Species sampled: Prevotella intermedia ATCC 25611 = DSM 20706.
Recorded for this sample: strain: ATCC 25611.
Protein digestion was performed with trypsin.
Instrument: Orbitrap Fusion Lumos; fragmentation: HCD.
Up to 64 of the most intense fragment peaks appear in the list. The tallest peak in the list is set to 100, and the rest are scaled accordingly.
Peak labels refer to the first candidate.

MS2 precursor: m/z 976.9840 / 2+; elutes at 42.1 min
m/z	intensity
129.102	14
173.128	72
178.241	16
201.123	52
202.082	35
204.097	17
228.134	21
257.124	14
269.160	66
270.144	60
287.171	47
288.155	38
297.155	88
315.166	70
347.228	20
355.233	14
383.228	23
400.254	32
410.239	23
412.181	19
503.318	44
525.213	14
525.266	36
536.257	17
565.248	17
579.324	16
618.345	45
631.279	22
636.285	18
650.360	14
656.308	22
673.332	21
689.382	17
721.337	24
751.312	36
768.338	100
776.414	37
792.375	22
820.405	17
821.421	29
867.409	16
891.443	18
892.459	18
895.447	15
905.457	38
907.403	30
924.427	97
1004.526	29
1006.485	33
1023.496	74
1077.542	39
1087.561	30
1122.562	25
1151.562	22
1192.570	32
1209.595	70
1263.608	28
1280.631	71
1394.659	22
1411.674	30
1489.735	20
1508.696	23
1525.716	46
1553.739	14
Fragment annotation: SI-CO internal = 173.128, SI internal = 201.123, b3 = 202.082, y2 = 204.097, IN internal = 228.134, AGQ internal = 257.124, a4 = 287.171, b4-H2O = 297.155, b4 = 315.166, VVGV internal = 355.233, b5-H2O = 410.239, b6-NH3 = 525.266, y7 = 631.279, b7-NH3 = 656.308, b7 = 673.332, y8-NH3 = 751.312, y8 = 768.338, y9 = 867.409, y10-NH3 = 907.403, y10 = 924.427, y11 = 1023.496, y12 = 1122.562, y13-NH3 = 1192.570, y13 = 1209.595, y14-NH3 = 1263.608, y14 = 1280.631, y15-NH3 = 1394.659, y15 = 1411.674, y16-NH3 = 1508.696, y16 = 1525.716
Candidate: GGSIINMASVVGVHGNAGQAN
Estimated probability: 99%
Other possibilities: none
Elemental formula: C80H133N27O28S | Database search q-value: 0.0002 | From protein: 3-oxoacyl-[acyl-carrier-protein] reductase (fabG, A0A0H5BA35) | Protein's organism: Prevotella intermedia